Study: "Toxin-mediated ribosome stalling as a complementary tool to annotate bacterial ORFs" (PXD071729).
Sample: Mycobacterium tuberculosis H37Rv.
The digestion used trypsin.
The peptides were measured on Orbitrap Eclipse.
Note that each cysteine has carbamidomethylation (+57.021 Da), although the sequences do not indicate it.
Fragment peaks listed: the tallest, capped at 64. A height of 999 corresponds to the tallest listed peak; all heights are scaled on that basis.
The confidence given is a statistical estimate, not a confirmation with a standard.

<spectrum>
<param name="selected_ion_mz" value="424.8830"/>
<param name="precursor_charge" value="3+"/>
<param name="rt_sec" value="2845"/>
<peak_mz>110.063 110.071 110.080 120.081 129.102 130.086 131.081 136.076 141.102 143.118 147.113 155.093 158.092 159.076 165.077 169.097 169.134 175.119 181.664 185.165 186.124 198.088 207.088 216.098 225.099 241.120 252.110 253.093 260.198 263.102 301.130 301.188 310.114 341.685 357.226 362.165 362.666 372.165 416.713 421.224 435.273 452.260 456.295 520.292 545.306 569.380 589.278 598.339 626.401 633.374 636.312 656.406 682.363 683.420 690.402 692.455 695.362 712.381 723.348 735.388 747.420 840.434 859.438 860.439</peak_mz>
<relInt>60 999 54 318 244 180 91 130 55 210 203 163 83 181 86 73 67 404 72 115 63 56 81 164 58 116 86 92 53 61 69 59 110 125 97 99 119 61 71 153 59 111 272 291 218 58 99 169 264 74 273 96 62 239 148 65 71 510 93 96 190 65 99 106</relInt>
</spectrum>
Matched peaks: 175.12: y1 +R | 545.31: y5 | 682.36: y6 +H | 341.69: y6^2 | 840.43: y8 +AS | 158.09: y1-NH3 | 143.12: a2 | 110.07: Imm-H | 120.08: Imm-F
Putative peptide: AVFDASHAEVAR - 90%
Elemental formula: C55H85N17O18 | Monoisotopic mass: 1271.6258 Da | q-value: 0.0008 | From protein: Putative maltooligosyl trehalose synthase (treY, P9WQ21) | Protein's organism: Mycobacterium tuberculosis | Residues whose order the peaks leave open: A1-D4, A5-S6, A8-A11
Apparently also in the isolation window: TGGLVM(+15.99)VR [z=2] - 159.08: b2 | 216.10: b3 | 421.22: y3 | 520.29: y4 | 633.37: y5 | 747.42: y7